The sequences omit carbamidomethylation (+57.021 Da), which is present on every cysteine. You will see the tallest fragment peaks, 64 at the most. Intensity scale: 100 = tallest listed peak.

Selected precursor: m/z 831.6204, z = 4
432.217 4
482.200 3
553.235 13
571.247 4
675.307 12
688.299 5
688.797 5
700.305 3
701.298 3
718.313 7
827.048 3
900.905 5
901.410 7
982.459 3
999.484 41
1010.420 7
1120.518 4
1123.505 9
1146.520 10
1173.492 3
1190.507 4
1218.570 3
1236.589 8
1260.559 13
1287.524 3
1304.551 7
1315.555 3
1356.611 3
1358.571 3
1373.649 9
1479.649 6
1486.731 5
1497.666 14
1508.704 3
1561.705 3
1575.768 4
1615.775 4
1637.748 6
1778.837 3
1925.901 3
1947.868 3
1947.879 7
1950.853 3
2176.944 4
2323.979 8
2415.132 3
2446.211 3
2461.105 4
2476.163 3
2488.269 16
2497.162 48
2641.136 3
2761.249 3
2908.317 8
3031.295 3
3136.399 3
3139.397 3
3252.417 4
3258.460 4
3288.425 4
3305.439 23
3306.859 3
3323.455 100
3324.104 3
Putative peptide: ADNNFNKEQQNAFYEILNM(+15.99)PNLNEEQR with an aluminium ion in place of three protons (+23.958 Da) (unlocalised) (40%)
Measured neutral mass: 3322.452 Da
Identified fragments:
y3: 432.217
y5: 675.307
y8-NH3: 982.459
y8: 999.484
y9: 1146.520
y10: 1260.559
y11-NH3: 1356.611
y11: 1373.649
y12: 1486.731
y13: 1615.775
y14: 1778.837
y15: 1925.901
y26: 3252.417
p: 3323.455

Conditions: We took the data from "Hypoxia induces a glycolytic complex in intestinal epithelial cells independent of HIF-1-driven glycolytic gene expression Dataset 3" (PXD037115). Species of origin: Homo sapiens. Conditions of this sample: strain: Caco-2; material: cells. For digestion, trypsin was used. Acquisition instrument: Q Exactive. Fragments with a clear isotope pattern were recalculated as singly charged ions.